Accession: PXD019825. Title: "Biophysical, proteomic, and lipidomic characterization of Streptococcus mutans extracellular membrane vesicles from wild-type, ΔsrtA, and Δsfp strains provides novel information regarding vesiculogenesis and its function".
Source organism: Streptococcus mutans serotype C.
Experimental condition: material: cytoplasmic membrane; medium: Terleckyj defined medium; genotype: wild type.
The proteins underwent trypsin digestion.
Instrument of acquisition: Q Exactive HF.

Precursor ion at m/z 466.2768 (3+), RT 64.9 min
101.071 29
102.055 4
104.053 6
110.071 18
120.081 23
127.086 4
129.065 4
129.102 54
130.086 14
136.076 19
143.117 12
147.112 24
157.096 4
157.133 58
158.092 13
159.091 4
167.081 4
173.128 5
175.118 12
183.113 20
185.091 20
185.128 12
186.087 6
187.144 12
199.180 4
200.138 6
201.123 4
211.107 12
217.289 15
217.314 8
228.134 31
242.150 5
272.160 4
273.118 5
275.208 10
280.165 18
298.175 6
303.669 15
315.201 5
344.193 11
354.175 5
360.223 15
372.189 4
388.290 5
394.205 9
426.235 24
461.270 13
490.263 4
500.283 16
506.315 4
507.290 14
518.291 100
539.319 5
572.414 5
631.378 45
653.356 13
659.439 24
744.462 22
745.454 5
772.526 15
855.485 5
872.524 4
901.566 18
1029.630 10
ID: LNPSIQIIGTGGVK (99%)
PTMs: none
Precursor mass error: +0.0 ppm
Backbone bonds with an ion: 8 of 13
Taxon: Streptococcus mutans
Observed mass: 1395.809 Da
Fragment annotation: 101.071 (immonium Q) | 129.102 (y1-H2O) | 130.086 (y1-NH3) | 147.112 (y1) | 200.138 (a2) | 211.107 (b2-NH3) | 228.134 (b2) | 272.160 (internal IGT) | 273.118 (internal GTGG) | 280.165 (internal PSI-H2O) | 298.175 (internal PSI) | 360.223 (y4) | 394.205 (b4-H2O) | 426.235 (internal PSIQ) | 461.270 (y5) | 500.283 (y6-H2O) | 507.290 (b5-H2O) | 518.291 (y6) | 539.319 (internal PSIQI) | 631.378 (y7) | 653.356 (b6) | 744.462 (y8) | 855.485 (y9-NH3) | 872.524 (y9)
Probable second peptide in the scan: AINAQEISALIKK (3+, m/z 466.95): 185.128 (b2) | 275.208 (y2) | 388.290 (y3) | 572.414 (y5) | 659.439 (y6) | 772.526 (y7) | 901.566 (y8) | 1029.630 (y9)